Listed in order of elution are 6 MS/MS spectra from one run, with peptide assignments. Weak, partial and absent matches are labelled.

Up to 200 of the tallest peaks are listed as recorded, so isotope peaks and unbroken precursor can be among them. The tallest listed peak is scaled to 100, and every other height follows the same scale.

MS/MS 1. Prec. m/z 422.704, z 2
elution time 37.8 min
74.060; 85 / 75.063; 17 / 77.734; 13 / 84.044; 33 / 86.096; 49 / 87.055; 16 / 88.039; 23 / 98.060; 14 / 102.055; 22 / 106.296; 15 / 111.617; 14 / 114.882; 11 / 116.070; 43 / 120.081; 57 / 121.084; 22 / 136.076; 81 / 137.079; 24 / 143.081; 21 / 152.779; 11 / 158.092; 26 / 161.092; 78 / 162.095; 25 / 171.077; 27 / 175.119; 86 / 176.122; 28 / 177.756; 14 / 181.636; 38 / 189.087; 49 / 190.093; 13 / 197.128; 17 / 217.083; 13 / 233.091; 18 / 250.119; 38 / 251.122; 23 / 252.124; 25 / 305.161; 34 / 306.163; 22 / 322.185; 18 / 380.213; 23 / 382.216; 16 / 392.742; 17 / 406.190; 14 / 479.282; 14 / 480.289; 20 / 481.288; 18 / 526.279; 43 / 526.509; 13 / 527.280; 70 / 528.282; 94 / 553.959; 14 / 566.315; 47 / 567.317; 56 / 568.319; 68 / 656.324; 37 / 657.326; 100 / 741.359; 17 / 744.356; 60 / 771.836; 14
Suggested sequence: no peptide assigned

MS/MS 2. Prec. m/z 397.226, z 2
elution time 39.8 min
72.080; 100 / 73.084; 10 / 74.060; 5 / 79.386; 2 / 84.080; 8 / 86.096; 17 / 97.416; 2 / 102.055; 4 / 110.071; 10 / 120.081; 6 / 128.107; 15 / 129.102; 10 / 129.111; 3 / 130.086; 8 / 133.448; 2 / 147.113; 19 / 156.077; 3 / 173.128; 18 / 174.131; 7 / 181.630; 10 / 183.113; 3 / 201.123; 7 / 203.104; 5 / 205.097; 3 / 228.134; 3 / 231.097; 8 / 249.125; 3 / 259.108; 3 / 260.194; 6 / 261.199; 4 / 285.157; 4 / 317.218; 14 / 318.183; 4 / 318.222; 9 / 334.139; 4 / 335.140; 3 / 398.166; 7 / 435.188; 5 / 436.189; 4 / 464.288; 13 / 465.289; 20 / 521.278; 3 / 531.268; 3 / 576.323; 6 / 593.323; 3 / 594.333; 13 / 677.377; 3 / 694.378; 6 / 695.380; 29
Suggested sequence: VTEFGLK
Estimated confidence: highly likely, 95%
Calculated monoisotopic mass: 792.4382 Da | Matched intensity: 62% | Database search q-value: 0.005 | Protein's organism: Arabidopsis thaliana | Stretches of unproven order: none
Identified fragments: {"147.113": "y1", "260.194": "y2", "317.218": "y3", "464.288": "y4", "593.323": "y5", "694.378": "y6", "201.123": "b2", "129.102": "y1-H2O", "130.086": "y1-NH3", "183.113": "b2-H2O", "173.128": "a2", "203.104": "internal TE-CO", "205.097": "internal FG", "231.097": "internal TE", "318.183": "internal FGL", "334.139": "internal EFG", "435.188": "internal TEFG", "72.080": "immonium V", "74.060": "immonium T", "84.080": "immonium K-NH3", "86.096": "immonium L/I", "102.055": "immonium E", "120.081": "immonium F", "73.084": "immonium V isotope"}

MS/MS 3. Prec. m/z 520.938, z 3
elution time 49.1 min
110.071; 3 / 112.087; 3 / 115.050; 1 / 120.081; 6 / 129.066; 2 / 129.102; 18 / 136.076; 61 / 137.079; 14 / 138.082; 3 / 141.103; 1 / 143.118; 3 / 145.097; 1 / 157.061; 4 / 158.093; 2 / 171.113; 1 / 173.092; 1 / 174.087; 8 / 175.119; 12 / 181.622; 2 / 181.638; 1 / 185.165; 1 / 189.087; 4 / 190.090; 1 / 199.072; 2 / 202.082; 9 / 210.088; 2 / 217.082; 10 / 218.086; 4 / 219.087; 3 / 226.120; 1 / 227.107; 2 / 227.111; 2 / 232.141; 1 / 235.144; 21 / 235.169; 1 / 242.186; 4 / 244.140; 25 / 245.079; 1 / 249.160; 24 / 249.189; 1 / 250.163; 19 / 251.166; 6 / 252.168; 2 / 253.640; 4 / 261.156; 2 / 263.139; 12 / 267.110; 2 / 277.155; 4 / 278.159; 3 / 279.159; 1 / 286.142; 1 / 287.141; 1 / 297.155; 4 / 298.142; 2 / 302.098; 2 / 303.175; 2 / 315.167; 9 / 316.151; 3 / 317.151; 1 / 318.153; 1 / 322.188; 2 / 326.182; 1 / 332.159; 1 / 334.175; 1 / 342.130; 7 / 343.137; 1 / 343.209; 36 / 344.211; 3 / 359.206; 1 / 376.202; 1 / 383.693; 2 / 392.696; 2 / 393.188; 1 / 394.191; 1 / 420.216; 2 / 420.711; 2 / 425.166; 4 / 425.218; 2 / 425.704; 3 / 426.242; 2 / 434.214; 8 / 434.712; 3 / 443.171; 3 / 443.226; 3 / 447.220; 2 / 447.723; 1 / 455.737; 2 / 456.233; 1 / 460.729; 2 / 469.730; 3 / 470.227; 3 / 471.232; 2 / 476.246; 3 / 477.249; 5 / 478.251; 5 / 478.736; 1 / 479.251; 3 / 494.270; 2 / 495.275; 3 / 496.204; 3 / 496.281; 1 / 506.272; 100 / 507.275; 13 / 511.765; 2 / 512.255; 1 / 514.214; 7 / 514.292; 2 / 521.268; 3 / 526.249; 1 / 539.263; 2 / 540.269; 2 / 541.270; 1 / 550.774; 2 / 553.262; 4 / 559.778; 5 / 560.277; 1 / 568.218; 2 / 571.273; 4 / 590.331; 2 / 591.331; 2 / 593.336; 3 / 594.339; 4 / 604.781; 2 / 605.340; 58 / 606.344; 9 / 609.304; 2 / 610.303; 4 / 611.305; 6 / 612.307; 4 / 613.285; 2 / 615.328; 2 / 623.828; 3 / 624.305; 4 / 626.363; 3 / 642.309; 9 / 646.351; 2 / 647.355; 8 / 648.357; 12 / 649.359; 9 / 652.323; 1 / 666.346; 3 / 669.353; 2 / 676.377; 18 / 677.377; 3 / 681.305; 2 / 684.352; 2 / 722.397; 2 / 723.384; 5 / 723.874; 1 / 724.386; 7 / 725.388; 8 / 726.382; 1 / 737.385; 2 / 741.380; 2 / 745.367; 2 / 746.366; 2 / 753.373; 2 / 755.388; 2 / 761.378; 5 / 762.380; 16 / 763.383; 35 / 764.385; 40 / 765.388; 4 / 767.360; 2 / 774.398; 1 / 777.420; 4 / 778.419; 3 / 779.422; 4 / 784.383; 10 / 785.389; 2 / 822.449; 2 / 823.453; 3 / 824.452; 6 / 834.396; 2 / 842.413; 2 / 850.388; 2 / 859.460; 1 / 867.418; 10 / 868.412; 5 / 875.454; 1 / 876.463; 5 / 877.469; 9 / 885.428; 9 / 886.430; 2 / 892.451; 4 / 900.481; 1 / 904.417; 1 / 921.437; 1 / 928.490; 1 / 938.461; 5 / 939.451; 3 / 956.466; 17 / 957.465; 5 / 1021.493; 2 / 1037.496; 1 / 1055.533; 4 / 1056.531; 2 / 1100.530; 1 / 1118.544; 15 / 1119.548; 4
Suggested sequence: unidentified

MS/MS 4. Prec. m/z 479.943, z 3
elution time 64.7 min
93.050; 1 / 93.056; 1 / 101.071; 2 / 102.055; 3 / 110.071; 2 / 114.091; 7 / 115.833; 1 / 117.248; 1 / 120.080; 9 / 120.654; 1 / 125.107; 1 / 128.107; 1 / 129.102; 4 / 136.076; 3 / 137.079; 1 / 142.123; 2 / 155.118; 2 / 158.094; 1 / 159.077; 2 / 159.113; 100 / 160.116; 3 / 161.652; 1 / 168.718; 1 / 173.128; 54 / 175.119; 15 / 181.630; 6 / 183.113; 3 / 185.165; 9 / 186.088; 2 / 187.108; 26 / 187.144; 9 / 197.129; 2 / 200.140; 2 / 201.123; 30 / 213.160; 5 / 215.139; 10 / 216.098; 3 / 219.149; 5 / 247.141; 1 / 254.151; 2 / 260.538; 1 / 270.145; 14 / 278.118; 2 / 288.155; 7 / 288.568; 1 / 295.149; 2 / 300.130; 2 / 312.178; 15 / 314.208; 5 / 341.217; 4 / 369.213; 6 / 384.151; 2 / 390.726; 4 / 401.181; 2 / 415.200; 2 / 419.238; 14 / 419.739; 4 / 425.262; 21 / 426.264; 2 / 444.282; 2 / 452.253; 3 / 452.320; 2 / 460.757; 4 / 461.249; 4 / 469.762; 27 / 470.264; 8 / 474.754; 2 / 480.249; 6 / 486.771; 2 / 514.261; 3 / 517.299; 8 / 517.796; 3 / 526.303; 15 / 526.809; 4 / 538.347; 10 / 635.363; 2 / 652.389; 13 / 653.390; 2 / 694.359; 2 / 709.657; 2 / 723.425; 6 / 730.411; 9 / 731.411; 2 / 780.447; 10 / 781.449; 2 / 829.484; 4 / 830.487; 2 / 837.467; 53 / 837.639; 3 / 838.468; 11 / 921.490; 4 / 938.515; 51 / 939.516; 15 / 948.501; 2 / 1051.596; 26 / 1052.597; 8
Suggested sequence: unidentified

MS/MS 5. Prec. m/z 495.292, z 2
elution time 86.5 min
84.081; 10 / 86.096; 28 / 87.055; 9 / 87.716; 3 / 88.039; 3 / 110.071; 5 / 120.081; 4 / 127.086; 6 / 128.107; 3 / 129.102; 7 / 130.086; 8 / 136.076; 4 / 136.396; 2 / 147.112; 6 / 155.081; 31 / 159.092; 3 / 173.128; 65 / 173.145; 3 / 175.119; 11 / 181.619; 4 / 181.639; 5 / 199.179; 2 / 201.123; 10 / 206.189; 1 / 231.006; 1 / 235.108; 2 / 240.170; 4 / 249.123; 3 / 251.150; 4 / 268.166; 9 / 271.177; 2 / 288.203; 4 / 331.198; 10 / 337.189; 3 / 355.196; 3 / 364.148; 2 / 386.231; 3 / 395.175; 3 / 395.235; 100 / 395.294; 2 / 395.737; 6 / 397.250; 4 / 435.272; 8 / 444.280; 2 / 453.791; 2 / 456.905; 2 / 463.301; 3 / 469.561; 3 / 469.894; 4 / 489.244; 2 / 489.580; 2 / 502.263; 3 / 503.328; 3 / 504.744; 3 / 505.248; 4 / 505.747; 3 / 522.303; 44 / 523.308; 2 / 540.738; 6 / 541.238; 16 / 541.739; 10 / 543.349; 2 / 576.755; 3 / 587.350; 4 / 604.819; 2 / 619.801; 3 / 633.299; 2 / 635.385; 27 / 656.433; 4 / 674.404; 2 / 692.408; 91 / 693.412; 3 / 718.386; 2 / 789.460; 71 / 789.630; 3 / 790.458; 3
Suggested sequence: SLPGKFVNK
Estimated confidence: about even, 45%
Identified fragments: {"147.112": "y1", "635.385": "y5", "692.408": "y6", "789.460": "y7", "395.235": "y7(2+)", "201.123": "b2", "355.196": "b4", "129.102": "y1-H2O", "130.086": "y1-NH3", "337.189": "b4-H2O", "173.128": "a2", "127.086": "internal PG-CO", "155.081": "internal PG", "268.166": "internal LPG", "84.081": "immonium K-NH3", "86.096": "immonium L/I", "87.055": "immonium N", "120.081": "immonium F", "395.737": "y7(2+) isotope", "693.412": "y6 isotope", "790.458": "y7 isotope"}
Probably mixed in: NDSYVLHLVLPSK, charge 3, m/z 495.61; its peaks: y3 331.198, y4 444.280, y5 543.349, y6 656.433

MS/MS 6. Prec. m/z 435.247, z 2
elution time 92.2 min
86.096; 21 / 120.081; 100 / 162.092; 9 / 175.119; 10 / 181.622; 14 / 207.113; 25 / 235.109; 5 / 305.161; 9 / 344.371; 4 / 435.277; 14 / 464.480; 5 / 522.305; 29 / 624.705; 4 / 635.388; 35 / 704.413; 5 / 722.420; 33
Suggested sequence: FSLSLFR
Estimated confidence: more likely than not, 80%
Identified fragments: {"175.119": "y1", "522.305": "y4", "635.388": "y5", "722.420": "y6", "235.109": "b2", "305.161": "y2-NH3", "704.413": "y6-H2O", "207.113": "a2", "86.096": "immonium L/I", "120.081": "immonium F"}

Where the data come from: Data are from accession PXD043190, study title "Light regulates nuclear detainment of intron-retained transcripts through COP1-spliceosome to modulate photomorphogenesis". Origin (species): Arabidopsis thaliana. Recorded for this sample: genotype: DCS3 overexpression (HA tag); treatment: immunoprecipitation bait DCS3 (HA tag). Proteins were digested with trypsin. The peptide ions were fragmented by HCD; the mass spectrometer was Orbitrap Fusion.